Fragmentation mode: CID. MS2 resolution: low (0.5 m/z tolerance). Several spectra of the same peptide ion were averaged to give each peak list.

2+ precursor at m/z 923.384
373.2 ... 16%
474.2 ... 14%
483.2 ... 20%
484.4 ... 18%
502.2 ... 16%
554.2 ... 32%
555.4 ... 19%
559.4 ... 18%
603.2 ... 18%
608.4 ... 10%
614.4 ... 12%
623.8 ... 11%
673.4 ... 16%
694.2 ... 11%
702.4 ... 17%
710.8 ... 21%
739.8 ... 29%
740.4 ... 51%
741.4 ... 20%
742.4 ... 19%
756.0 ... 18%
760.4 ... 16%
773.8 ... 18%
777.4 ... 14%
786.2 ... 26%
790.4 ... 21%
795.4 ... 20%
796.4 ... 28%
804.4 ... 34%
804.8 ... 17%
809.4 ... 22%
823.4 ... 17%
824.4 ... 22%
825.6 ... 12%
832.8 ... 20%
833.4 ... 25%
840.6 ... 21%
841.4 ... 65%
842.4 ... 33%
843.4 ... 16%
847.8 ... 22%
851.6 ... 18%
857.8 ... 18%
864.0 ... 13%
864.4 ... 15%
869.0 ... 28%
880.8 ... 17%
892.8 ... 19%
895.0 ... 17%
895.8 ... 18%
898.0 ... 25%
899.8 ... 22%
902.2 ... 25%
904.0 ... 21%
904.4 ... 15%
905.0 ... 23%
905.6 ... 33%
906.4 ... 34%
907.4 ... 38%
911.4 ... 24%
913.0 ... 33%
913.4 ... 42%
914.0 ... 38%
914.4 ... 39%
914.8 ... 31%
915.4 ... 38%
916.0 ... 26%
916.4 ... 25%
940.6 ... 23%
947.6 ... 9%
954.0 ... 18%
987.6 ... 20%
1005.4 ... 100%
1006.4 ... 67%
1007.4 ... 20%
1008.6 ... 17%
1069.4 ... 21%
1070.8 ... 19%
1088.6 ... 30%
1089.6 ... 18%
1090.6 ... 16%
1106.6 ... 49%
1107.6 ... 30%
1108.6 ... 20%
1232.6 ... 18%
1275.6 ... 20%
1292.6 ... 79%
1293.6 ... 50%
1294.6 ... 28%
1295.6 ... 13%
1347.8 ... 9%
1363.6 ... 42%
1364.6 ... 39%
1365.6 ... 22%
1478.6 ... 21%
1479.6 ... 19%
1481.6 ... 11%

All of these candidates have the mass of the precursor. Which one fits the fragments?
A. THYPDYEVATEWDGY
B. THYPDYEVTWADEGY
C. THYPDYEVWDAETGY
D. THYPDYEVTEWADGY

Option B.

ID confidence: very high
Assigned peaks:
483.2,y4
554.2,y5
614.4,b5
740.4,y6
741.4,y6 M+1
777.4,b6
804.4,b13++
823.4,y7-H2O
841.4,y7
842.4,y7 M+1
906.4,b7
1005.4,b8
1006.4,b8 M+1
1069.4,y9
1088.6,b9-H2O
1089.6,b9-H2O M+1
1106.6,b9
1107.6,b9 M+1
1232.6,y10
1292.6,b10
1293.6,b10 M+1
1363.6,b11
1364.6,b11 M+1
1478.6,b12
1479.6,b12 M+1